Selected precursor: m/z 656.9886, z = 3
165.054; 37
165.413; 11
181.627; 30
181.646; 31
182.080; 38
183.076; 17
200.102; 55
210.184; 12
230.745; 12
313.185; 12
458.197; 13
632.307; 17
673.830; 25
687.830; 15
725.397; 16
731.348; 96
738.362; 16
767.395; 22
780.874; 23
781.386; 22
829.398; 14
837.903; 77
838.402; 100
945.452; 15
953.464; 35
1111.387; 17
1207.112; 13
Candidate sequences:
1) AQIGWTTHGHSAVDVNIY: 90%
Modified residues: none | Elemental formula: C88H129N25O27 | Mass error: -2.5 ppm | Matched intensity: 58% | Cleavages seen: 7 of 17 | Taxon: Saccharomyces cerevisiae | Precursor neutral mass: 1967.944 Da | Order not shown by the fragments: A1-Q2, G4-V13
What each peak is: 182.080 = y1, 183.076 = b2-NH3, 200.102 = b2, 313.185 = b3, 673.830 = b13^2+, 731.348 = b14^2+, 780.874 = b15^2+, 829.398 = b16-NH3^2+, 837.903 = b16^2+, 838.402 = b16^2+ 13C

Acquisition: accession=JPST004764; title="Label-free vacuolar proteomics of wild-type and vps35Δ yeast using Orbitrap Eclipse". Species: Saccharomyces cerevisiae. Sample details: strain: BY4741; material: isolated vacuoles; genotype: wild type; time: stationary phase. Proteolytic enzyme: trypsin. These are HCD spectra acquired on Orbitrap Eclipse.